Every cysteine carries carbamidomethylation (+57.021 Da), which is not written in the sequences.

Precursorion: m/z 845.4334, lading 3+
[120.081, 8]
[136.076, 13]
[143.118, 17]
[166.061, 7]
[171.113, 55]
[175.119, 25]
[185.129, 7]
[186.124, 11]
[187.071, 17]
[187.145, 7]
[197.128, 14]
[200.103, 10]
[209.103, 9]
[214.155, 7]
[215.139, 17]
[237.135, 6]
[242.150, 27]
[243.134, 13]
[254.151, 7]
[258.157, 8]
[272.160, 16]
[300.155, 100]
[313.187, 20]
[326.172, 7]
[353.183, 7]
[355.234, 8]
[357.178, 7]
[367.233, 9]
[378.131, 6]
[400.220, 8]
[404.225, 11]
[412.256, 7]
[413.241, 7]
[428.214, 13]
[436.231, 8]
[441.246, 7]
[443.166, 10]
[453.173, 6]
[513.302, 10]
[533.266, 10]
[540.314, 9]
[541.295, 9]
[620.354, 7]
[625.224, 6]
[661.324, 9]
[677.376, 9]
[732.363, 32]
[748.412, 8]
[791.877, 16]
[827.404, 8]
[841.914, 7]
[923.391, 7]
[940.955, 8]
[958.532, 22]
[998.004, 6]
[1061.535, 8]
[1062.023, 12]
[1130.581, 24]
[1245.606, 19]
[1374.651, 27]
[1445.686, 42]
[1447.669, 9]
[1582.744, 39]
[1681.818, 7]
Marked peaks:
y1 175.119
y3 404.225
y4 533.266
y5 661.324
y6 732.363
y8 958.532
y10 1130.581
y11 1245.606
y12 1374.651
y13 1445.686
y14 1582.744
y14(2+) 791.877
y15 1681.818
y17(2+) 940.955
y20(2+) 1061.535
b2 171.113
b3 300.155
b4 413.241
b6 541.295
y2-H2O 258.157
a2 143.118
a3 272.160
a6 513.302
AI internal 185.129
GE internal 187.071
AQ internal 200.103
HA internal 209.103
EL-CO internal 215.139
VH internal 237.135
LGA internal 242.150
EL internal 243.134
IAQ internal 313.187
LGAI internal 355.234
GELG internal 357.178
IAQV internal 412.256
AQVH internal 436.231
HAEN(deam) internal 453.173
Peptide candidates:
- LGELGAIAQVHAEN(deam)GDIIAQEQTR (prob. 99%)
Molecular formula: C107H176N32O39
Calculated monoisotopic mass: 2533.2772 Da
Error: +0.4 ppm
Matched intensity: 75%
Bond coverage: 17 of 23
Protein: Dihydropyrimidinase-related protein 3 (DPYSL3, Q14195)
Measured neutral mass: 2533.278 Da

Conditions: Sample species: Homo sapiens. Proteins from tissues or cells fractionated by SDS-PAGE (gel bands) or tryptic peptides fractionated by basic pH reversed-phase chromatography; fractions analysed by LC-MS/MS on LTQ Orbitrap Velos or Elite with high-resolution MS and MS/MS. The spectra were recorded with HCD fragmentation.